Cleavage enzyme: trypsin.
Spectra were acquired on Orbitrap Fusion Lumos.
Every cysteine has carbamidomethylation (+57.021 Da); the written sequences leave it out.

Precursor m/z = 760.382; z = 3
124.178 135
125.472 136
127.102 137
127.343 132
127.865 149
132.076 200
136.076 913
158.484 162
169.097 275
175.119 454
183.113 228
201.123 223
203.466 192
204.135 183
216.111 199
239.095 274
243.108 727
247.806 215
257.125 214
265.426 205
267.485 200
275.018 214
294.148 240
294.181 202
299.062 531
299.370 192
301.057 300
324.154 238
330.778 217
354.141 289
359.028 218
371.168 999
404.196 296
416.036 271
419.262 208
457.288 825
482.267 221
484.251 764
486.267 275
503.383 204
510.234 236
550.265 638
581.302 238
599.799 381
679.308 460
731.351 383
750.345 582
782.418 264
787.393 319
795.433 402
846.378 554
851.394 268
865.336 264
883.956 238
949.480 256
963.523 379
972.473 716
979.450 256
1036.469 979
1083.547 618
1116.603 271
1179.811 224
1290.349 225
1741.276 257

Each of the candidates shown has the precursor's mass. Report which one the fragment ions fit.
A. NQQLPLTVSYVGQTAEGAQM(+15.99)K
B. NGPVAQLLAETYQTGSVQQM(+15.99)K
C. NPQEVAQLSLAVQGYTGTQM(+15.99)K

It's A: NQQLPLTVSYVGQTAEGAQM(+15.99)K.

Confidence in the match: 99%
Fragment ions: 136.08 -> imm(Y), 243.11 -> b2, 257.13 -> int(GAQ), 294.15 -> y2, 354.14 -> b3-NH3, 371.17 -> b3, 404.20 -> y3-H2O, 484.25 -> b4, 486.27 -> y5-CH4SO, 550.27 -> y5, 581.30 -> b5, 679.31 -> y6, 750.35 -> y7, 787.39 -> y8-CH4SO, 795.43 -> b7, 851.39 -> y8, 963.52 -> b9-H2O, 972.47 -> y10-CH4SO, 979.45 -> y9, 1036.47 -> y10